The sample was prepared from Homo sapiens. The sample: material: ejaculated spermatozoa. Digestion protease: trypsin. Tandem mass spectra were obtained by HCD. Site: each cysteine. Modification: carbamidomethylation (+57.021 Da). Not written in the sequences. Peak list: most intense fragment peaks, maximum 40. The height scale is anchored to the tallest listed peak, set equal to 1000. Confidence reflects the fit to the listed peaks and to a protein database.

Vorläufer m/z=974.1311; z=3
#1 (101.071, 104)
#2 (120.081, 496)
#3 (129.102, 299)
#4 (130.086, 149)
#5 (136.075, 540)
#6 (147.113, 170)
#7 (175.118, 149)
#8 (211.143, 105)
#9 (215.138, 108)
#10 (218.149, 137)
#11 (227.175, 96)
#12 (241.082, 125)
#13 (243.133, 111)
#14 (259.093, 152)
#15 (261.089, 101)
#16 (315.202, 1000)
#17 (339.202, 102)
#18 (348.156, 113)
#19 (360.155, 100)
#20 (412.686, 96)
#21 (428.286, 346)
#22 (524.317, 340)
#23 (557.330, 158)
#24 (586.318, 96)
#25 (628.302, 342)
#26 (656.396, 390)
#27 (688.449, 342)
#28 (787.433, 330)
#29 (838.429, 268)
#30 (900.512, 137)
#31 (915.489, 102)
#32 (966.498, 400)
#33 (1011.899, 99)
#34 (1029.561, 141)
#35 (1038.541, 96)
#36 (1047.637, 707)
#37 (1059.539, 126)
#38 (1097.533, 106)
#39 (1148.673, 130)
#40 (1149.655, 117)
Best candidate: EN(deam)RINPLQMEEEEFMEIMVEIPAK, probability 0.50 or ENRIN(deam)PLQMEEEEFMEIMVEIPAK, probability 0.45
Same sequence; the site is what is uncertain.
Observed mass: 2919.371 Da
Labelled peaks (best match):
ion	m/z
y1	147.113
y2	218.149
y3	315.202
y4	428.286
y5	557.330
y6	656.396
y7	787.433
y8	900.512
y9	1029.561
b5	628.302
b7	838.429
b8	966.498
b9	1097.533
y1-H2O	129.102
y1-NH3	130.086
internal PL	211.143
internal EI-CO	215.138
internal EE-H2O	241.082
internal EI	243.133
internal EE	259.093
internal ME	261.089
internal PLQ	339.202
internal MVE	360.155
immonium Q	101.071
immonium F	120.081